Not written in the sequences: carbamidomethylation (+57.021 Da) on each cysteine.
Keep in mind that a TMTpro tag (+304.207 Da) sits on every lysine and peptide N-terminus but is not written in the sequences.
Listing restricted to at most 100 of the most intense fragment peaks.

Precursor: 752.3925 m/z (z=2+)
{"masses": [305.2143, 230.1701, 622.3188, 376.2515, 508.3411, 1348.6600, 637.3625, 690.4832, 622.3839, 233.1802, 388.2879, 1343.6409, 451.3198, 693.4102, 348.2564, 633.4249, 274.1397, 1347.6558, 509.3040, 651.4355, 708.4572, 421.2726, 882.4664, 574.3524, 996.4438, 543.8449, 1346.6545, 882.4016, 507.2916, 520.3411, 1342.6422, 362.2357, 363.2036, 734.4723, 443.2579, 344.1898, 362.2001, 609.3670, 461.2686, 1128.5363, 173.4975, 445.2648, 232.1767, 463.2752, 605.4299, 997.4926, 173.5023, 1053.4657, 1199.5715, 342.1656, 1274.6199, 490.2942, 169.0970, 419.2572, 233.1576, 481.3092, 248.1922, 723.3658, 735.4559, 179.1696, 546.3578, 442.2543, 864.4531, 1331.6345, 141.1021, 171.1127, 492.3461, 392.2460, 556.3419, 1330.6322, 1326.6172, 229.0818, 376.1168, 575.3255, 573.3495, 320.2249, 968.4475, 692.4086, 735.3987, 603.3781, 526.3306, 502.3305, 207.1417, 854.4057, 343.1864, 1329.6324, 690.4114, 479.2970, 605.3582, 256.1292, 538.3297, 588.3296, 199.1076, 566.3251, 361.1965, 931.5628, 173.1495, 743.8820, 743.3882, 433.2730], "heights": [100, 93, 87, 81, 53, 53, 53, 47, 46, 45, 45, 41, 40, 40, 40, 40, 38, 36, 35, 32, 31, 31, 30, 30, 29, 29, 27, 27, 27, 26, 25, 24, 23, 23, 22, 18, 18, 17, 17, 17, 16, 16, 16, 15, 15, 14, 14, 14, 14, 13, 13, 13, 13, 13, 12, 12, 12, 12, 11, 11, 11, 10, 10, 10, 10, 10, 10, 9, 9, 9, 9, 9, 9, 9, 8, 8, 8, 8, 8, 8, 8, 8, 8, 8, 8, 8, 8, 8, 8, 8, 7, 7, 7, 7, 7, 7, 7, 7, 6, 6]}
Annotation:
- y1 +K, 451.3198
- y2 +G, 508.3411
- y3 +N, 622.3839
- y5 +EM, 882.4664
- y6 +D, 997.4926
- y7 +M, 1128.5363
- b1 +A, 376.2515
- b2 +M, 507.2916
- b3 +D, 622.3188
- b5 +EM, 882.4016
- b6 +N, 996.4438
- b7 +G, 1053.4657
- y3-NH3, 605.3582
- y5-H2O, 864.4531
- a1, 348.2564
- a2, 479.2970
- a5, 854.4057
- a6, 968.4475
- p-H2O++, 743.3882
- p-NH3++, 743.8820
- MDE internal, 376.1168
- tag ion, 305.2143
Likeliest peptide: AMDEMNGK (prob. 0.99)
Modifications: only the fixed ones | Calculated monoisotopic mass: 1502.7718 Da | Intensity explained: 31% | Cleavages seen: 6 of 7 | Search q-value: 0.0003 | Precursor neutral mass: 1502.770 Da

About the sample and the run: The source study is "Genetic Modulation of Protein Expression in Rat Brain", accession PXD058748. In terms of species, the sample is from Rattus norvegicus. Sample conditions: material: whole brain. Proteolytic enzyme: trypsin. The fragmentation method was HCD, and the measurements were made on Orbitrap Fusion.